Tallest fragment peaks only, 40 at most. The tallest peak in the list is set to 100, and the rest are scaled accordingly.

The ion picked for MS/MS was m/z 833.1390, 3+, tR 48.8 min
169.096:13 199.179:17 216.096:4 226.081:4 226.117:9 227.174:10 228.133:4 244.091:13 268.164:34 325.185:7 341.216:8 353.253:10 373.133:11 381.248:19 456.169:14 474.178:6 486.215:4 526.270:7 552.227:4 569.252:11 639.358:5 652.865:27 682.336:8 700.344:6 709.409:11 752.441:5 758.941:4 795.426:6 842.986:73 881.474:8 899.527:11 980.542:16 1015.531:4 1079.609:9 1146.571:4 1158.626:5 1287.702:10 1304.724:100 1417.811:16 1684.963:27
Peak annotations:
526.270,y4
639.358,y5
752.441,y6
881.474,y7
980.542,y8
1079.609,y9
1304.724,y11
652.865,y11^2+
1417.811,y12
709.409,y12^2+
758.941,y13^2+
1684.963,y15
842.986,y15^2+
899.527,y16^2+
227.174,b2
341.216,b3
700.344,b6
1287.702,y11-17
682.336,b6-18
795.426,b7-18
199.179,a2
169.096,internal PA
216.096,internal NE-28
226.081,internal NE-18
226.117,internal PQ
228.133,internal IN
244.091,internal NE
268.164,internal PAV
325.185,internal PQV
373.133,internal NEE
381.248,internal IPAV
474.178,internal NEET
486.215,internal INEE
Putative IDs: {"LINEETIPAVLPQVVELLNHQK": 0.99}
Mods: none | Chemical formula: C113H189N29O34 | Mass error: -0.0 ppm | Explained intensity: 91% | Bonds covered: 13 of 21 | Observed mass: 2496.395 Da

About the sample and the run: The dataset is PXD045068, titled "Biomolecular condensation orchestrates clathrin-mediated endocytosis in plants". Source organism: Arabidopsis thaliana. Recorded for this sample: strain: PSB-D; material: cell suspension culture. Cleavage enzyme: trypsin. The peptides were measured on Q Exactive.